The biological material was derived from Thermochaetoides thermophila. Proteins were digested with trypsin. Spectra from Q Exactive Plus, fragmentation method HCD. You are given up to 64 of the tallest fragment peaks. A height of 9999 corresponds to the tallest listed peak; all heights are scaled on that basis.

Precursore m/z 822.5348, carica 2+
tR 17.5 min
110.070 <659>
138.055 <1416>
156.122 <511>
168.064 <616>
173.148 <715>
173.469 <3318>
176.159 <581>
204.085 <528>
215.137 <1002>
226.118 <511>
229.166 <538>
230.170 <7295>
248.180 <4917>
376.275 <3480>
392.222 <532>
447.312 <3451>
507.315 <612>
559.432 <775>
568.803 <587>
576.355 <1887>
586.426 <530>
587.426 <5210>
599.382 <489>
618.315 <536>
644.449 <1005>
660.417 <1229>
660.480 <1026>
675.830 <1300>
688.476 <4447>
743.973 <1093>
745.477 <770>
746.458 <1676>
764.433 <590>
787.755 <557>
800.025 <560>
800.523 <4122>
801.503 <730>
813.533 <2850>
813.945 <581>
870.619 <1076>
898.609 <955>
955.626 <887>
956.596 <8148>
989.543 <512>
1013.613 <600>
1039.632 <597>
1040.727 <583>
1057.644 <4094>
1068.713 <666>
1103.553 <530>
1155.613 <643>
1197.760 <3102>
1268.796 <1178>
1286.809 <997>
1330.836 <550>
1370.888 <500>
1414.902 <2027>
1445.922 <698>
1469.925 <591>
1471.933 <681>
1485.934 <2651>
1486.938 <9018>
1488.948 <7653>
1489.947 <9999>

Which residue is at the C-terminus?
Lysine, i.e. K.

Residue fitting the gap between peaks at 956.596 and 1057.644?
The gap amounts to 101.048; the matching residue is threonine (T) at residue mass 101.048.

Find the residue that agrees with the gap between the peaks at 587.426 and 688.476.
The observed gap, 101.050, agrees with the residue mass of threonine (T), 101.048.

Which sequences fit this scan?
1. (tmt)-K(tmt)TPLGLEAK(tmt) | 99%

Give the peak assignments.
956.596,y7
230.170,whole tag
587.426,b1
688.476,b2
1057.644,y8
376.275,y1
447.312,y2
1197.760,b7
813.533,precursor-H2O 2+
576.355,y3
746.458,y5
1268.796,b8
870.619,a4
660.480,a2
898.609,b4
955.626,b5
559.432,a1
1068.713,b6
1039.632,y8-H2O
1040.727,a6
599.382,b7 2+

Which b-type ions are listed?
b1, b2, b4, b5, b6, b7 and b8.